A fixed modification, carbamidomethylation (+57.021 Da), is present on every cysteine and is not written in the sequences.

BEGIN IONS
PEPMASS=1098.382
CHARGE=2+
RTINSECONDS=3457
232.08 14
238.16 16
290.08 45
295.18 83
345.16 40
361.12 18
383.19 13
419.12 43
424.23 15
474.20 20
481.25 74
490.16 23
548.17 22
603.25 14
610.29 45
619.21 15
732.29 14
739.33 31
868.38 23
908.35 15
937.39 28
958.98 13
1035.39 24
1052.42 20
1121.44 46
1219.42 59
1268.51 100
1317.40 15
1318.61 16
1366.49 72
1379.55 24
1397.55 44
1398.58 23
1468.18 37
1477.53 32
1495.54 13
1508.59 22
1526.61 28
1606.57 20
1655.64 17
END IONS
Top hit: IACEEEFS[Phospho]DS[Phospho]EEEGEGGR[Label:13C(6)]
Certainty: 99%
Elemental formula: C74[13C]6H122N22O44P2S; Share of listed intensity explained: 60%; Observed mass: 2194.749 Da; Residues the ladder does not order: I1-C3, S8-S10, G17-R18
Fragment assignments: 232.08 = int AC; 238.16 = y2; 290.08 = int CE; 295.18 = y3; 345.16 = b3; 361.12 = int ACE; 419.12 = int CEE; 424.23 = y4; 474.20 = b4; 481.25 = y5; 490.16 = int ACEE; 548.17 = int CEEE; 603.25 = b5; 610.29 = y6; 732.29 = b6; 739.33 = y7; 868.38 = y8; 937.39 = y9-H3PO4; 1052.42 = y10-H3PO4; 1219.42 = y11-H3PO4; 1317.40 = y11; 1366.49 = y12-H3PO4; 1495.54 = y13-H3PO4

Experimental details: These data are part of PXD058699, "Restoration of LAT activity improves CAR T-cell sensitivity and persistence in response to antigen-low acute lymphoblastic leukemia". organism=Homo sapiens. Recorded for this sample: strain: Jurkat (CD22BBz CAR clone) co-incubated with NALM6; material: cells; time: 15 min co-incubation; extract: phosphopeptides (TiO2 and Fe-NTA enrichment); fraction: high pH fraction 11. Proteolysis: trypsin. Fragmentation: HCD; instrument: Q Exactive HF-X.